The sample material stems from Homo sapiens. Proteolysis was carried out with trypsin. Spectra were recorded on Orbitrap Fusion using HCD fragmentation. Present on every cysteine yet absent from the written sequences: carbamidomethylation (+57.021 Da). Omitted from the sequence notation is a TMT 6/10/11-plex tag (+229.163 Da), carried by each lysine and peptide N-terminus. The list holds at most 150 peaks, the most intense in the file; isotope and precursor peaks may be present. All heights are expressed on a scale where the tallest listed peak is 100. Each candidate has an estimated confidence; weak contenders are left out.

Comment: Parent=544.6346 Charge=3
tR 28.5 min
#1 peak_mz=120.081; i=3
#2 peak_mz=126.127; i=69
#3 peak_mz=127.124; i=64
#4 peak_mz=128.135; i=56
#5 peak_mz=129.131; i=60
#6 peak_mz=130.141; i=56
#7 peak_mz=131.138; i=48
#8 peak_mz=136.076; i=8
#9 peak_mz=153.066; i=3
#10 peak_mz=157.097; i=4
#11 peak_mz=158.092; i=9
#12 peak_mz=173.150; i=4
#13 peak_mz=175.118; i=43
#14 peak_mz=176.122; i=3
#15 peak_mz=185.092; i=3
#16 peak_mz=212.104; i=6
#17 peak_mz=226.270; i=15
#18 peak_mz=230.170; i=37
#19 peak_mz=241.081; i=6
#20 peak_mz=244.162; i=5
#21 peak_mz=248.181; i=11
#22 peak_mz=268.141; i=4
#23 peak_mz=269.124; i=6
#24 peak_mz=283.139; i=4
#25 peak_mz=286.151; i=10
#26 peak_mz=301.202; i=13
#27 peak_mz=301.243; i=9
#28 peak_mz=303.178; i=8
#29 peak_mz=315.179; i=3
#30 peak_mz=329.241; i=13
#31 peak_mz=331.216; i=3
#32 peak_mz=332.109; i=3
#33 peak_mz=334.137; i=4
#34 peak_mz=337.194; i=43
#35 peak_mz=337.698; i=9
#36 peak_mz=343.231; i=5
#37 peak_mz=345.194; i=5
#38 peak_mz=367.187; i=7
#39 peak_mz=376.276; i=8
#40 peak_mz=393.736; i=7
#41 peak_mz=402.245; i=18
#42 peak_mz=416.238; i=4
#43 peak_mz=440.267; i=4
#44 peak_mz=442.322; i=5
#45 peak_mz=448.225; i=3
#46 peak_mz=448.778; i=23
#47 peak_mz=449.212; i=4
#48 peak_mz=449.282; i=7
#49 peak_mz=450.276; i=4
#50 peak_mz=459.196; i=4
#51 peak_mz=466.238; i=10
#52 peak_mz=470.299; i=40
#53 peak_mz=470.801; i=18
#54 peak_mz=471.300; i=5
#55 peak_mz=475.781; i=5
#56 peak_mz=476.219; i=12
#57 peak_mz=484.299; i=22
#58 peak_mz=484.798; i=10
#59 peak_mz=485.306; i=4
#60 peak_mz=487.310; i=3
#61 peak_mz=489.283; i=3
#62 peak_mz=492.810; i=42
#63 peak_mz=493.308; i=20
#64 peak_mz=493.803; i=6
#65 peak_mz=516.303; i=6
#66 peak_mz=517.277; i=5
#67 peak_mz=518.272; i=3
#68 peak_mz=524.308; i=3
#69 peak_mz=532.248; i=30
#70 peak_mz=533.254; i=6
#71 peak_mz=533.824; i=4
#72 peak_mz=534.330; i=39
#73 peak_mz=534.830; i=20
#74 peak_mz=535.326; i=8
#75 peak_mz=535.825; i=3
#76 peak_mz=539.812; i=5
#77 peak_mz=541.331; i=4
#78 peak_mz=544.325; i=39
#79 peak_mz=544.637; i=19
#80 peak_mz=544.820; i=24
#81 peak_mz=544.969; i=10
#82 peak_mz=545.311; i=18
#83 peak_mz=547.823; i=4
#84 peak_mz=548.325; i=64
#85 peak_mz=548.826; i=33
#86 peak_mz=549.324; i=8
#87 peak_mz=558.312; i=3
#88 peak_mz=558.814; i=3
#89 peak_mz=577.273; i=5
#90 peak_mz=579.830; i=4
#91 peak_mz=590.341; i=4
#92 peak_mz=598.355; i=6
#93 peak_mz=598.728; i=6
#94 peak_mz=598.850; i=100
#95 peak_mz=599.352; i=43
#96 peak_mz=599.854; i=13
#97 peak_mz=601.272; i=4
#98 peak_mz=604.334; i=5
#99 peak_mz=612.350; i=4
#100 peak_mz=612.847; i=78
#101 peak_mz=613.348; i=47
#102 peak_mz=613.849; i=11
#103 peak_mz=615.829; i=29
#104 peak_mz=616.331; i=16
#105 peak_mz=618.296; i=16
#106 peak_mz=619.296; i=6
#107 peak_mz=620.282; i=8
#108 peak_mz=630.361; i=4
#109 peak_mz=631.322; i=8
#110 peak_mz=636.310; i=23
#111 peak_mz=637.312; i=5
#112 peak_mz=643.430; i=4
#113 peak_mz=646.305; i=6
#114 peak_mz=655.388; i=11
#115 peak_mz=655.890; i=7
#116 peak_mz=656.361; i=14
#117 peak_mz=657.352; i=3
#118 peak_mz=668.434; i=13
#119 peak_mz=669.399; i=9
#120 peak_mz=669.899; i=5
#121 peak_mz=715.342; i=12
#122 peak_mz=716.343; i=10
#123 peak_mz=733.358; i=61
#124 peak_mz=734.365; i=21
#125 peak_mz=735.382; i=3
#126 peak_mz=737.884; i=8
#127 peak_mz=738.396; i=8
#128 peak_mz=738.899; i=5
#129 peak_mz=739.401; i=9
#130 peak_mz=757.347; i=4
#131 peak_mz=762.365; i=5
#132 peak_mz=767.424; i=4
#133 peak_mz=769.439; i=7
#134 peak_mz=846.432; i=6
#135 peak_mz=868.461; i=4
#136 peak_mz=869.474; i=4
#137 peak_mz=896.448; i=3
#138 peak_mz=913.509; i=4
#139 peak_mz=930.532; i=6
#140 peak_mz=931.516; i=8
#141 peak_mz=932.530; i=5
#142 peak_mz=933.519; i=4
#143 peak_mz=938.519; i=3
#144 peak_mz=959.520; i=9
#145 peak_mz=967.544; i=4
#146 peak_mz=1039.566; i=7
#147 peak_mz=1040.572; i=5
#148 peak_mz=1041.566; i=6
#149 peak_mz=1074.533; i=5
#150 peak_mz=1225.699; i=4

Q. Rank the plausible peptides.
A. TRADLISEDVQR (confidence 0.99)

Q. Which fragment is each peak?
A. 126.127: reporter, 127.124: reporter, 128.135: reporter, 129.131: reporter, 130.141: reporter, 131.138: reporter, 158.092: y1-NH3, 175.118: y1, 176.122: y1 13C, 230.170: intact tag, 244.162: b2²⁺, 286.151: y2-NH3, 303.178: y2, 331.216: b1, 332.109: internal SED, 337.194: b4²⁺, 337.698: b4²⁺ 13C, 393.736: b5²⁺, 402.245: y3, 450.276: b6²⁺, 470.299: b2-NH3, 471.300: b2-NH3 13C, 487.310: b2, 493.803: b7²⁺, 517.277: y4, 541.331: b3-NH3, 544.637: precursor³⁺, 544.969: precursor³⁺ 13C, 558.312: b8²⁺, 558.814: b8²⁺ 13C, 615.829: b9²⁺, 616.331: b9²⁺ 13C, 646.305: y5, 656.361: b4-NH3, 715.342: y6-H2O, 716.343: y6-H2O 13C, 733.358: y6, 734.365: y6 13C, 769.439: b5-NH3, 846.432: y7, 959.520: y8, 1074.533: y9

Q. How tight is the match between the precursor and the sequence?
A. Error in ppm: -1.3 (calculated m/z 544.6353).

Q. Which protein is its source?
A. Rho guanine nucleotide exchange factor 1 (ARHGEF1, Q92888), residues 125 to 136.

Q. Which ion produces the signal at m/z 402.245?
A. It is y3 at m/z 402.245: the last 3 residues (VQR), charge 1+.